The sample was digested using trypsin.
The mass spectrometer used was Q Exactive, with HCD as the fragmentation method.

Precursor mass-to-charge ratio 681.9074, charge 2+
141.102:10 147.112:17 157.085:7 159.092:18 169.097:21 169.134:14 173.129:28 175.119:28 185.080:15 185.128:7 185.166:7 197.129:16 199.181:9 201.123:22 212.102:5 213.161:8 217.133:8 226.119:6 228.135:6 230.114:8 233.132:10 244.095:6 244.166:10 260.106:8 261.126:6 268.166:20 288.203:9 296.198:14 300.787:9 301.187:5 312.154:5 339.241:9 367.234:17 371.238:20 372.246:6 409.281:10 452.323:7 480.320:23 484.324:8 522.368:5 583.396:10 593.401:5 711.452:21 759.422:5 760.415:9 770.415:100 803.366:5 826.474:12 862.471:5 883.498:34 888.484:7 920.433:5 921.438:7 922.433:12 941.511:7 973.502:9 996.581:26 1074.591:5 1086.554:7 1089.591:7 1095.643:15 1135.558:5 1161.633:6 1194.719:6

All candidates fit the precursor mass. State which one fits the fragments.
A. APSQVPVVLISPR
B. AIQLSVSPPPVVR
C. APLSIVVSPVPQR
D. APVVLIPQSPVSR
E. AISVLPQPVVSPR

D, that is, APVVLIPQSPVSR. Matching b and y ions: 3 for A, 2 for B, 3 for C, 11 for D and 2 for E.

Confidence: 99%
Peak annotations:
141.102  a2
169.097  b2
175.119  y1
268.166  b3
296.198  internal PVV
339.241  a4
367.234  b4
409.281  internal PVVL
452.323  a5
480.320  b5
522.368  internal PVVLI
593.401  b6
770.415  y7
883.498  y8
996.581  y9
1095.643  y10
1194.719  y11